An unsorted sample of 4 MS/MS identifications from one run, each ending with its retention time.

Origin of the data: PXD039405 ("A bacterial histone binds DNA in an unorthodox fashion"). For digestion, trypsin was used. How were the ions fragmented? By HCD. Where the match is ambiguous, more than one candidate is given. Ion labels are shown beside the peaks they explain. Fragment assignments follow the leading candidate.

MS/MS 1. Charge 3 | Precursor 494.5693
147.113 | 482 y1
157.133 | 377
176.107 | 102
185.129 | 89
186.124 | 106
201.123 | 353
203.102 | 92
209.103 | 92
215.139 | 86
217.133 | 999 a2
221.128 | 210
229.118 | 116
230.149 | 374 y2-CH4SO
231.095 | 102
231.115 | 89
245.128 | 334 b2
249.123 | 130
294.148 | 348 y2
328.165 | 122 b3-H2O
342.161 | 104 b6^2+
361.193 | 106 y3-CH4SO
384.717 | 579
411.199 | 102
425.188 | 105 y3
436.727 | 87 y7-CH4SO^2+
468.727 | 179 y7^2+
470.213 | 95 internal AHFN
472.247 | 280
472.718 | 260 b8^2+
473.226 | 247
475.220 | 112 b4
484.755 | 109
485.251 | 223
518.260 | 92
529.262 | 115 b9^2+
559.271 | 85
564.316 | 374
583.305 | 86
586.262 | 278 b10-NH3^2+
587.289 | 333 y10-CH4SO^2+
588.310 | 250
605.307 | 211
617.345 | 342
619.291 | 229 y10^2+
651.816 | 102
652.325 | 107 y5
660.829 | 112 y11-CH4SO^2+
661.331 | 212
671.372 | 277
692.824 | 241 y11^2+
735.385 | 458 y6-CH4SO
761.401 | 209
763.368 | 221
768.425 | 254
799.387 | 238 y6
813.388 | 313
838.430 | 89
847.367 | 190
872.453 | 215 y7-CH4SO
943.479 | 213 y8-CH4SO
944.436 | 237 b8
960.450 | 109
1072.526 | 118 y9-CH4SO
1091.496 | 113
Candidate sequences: {"PFTEAHFNLMM[+15.9949]K": "85%", "PFTEAHFNLM[+15.9949]MK": "15%"}
Positional isomers that this scan does not fully resolve.
RT: 86.3 min

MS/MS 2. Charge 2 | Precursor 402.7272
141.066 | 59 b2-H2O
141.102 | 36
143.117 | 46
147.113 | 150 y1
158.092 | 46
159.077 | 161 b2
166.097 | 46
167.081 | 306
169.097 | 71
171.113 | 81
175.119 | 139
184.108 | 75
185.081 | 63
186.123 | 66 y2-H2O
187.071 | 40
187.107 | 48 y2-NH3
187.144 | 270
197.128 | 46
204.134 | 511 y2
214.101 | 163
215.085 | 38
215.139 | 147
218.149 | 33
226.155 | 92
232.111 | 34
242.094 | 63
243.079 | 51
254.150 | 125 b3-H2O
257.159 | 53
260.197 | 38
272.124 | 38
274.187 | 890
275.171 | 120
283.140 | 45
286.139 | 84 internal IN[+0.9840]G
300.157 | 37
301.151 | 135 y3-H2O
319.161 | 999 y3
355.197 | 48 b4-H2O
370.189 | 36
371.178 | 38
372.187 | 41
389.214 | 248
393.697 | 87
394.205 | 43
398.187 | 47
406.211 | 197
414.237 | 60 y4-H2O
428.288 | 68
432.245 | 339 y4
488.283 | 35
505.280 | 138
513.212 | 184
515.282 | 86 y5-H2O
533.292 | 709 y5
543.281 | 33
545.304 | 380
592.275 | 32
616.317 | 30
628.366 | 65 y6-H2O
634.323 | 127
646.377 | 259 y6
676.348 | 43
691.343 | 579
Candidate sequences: {"GTITIN[+0.9840]GK": "99%"}
RT: 50.9 min

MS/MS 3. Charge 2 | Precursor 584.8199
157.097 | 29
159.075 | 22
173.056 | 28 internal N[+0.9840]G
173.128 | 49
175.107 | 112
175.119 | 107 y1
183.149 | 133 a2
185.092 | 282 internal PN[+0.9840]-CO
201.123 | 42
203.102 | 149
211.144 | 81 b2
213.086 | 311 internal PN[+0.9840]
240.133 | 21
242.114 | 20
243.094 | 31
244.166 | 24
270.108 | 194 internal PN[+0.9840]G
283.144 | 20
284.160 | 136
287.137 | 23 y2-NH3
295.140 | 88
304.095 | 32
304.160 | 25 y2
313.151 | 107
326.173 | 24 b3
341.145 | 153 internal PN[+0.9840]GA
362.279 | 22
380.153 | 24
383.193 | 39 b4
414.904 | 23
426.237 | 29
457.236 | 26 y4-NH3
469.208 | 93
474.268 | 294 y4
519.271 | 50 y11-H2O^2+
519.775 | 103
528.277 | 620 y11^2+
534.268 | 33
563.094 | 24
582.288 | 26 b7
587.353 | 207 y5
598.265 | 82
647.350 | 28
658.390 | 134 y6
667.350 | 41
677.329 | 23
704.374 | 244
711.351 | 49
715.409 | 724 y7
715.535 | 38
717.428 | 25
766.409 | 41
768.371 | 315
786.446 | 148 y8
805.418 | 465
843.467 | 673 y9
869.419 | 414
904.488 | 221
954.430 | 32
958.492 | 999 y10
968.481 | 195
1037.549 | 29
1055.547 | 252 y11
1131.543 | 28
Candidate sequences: {"LPN[+0.9840]GAGALGIER": "99%"}
RT: 89.0 min

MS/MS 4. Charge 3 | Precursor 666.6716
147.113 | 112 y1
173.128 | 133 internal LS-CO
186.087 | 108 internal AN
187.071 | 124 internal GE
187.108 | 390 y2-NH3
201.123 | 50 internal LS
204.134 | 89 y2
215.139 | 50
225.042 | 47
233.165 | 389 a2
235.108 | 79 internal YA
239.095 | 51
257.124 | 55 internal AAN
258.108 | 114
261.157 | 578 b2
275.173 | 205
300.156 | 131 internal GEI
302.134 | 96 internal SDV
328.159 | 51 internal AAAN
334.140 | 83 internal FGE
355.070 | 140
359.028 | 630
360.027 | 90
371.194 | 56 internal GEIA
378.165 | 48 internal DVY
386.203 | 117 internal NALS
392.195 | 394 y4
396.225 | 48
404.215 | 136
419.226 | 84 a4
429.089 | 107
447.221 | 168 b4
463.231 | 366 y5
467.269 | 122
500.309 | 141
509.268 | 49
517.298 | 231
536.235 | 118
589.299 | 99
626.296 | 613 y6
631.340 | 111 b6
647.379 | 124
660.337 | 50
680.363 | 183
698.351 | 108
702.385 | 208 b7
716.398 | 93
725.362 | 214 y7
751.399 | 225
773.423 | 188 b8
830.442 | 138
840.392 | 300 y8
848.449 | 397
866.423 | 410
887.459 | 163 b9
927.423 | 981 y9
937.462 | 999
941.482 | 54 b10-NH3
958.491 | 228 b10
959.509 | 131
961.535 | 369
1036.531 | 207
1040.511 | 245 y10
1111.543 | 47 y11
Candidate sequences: {"LFGEIAAANALSDVYAMGGK": "99%"}
RT: 132.7 min